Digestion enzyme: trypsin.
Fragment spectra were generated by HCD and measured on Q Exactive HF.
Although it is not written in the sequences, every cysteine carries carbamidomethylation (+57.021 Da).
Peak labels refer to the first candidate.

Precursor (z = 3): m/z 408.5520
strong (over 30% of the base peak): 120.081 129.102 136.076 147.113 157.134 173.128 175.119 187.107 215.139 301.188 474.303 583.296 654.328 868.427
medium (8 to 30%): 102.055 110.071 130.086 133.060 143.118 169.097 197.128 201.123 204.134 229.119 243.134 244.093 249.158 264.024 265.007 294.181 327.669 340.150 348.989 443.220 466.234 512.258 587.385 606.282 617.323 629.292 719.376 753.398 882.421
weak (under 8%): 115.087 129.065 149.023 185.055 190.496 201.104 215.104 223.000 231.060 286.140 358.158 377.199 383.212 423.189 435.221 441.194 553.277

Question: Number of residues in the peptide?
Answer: It has 11 residues.

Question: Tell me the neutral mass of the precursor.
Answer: Using (m/z − 1.00728) × 3, the mass is 1222.634 Da.

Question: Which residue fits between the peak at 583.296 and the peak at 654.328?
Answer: Delta = 71.032; match: alanine (A) (residue mass 71.037).

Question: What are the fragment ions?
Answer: y1 175.119; y3 383.212; y4 512.258; y5 583.296; y6 654.328; y6++ 327.669; y7 753.398; y7++ 377.199; y8 868.427; b2 243.134; a2 215.139; int(DVA) 286.140; int(EID-H2O) 340.150; int(EID) 358.158; imm. E 102.055; imm. H 110.071

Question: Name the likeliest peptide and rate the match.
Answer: IEIDVAAEHAR, probability 99%

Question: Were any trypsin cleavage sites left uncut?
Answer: No missed sites.

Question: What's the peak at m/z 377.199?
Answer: That's y7++ at m/z 377.199, in other words the last 7 residues (VAAEHAR), charge 2+.